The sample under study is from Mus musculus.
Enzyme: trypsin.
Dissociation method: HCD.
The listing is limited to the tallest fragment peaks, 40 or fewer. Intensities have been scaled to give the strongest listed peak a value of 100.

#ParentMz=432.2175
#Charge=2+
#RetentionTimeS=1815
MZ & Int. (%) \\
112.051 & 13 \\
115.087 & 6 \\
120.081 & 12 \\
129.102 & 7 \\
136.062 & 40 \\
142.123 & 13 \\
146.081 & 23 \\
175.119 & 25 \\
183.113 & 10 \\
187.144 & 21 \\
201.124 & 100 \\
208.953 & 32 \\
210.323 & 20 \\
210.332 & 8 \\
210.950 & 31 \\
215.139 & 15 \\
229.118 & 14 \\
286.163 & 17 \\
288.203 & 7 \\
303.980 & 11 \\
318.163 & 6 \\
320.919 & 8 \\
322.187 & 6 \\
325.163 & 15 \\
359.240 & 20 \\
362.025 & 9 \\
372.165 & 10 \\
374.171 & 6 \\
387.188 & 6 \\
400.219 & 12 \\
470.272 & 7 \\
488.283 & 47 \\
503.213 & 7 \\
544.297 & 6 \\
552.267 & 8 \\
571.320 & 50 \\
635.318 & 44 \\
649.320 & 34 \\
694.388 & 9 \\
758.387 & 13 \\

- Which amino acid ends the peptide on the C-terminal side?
  Arginine, R.

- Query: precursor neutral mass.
  With 1.00728 as the proton mass, (m/z − 1.00728) × 2 = 862.420 Da.

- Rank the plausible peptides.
  DLM[+15.9949]EAIR (prob. 99%)

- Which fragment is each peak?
  175.12 (y1+), 201.12 (a2+), 229.12 (b2+), 286.16 (y5-CH4SO++), 288.20 (y2+), 318.16 (y5++), 359.24 (y3+), 400.22 (precursor-CH4SO++), 470.27 (y4-H2O+), 488.28 (y4+), 571.32 (y5-CH4SO+), 635.32 (y5+)